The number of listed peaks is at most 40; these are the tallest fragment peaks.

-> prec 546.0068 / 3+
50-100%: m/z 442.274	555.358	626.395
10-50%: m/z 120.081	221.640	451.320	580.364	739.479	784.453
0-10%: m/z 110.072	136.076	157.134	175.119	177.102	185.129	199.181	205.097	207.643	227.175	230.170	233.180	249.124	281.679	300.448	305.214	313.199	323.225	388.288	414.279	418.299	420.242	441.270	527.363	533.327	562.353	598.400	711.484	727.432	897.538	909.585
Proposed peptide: [+304.2071]-HIALLGFEK[+304.2071] [near certain, 99%]
Modified residues: a TMTpro tag on the N-terminus and a TMTpro tag on K9 | Molecular formula: C65[13C]14H128N14[15N]4O18 | Stretches of unproven order: none
Marked peaks:
y1 451.320
y2 580.364
y3 727.432
y4 784.453
y5 897.538
b1 442.274
b1^2+ 221.640
b2 555.358
b3 626.395
b4 739.479
b6 909.585
y2-18 562.353
y2-18^2+ 281.679
a1 414.279
a2 527.363
a3 598.400
a4 711.484
internal IA-28 157.134
internal GF-28 177.102
internal IA 185.129
internal LL-28 199.181
internal GF 205.097
internal LL 227.175
immonium H 110.072
immonium F 120.081
whole tag 305.214

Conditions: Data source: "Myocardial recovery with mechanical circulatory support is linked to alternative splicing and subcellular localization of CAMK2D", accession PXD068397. Species: Homo sapiens. Digestion: trypsin. The measurements were made on Q Exactive HF-X. Where isotope peaks gave a fragment's charge, it was converted to its singly charged m/z.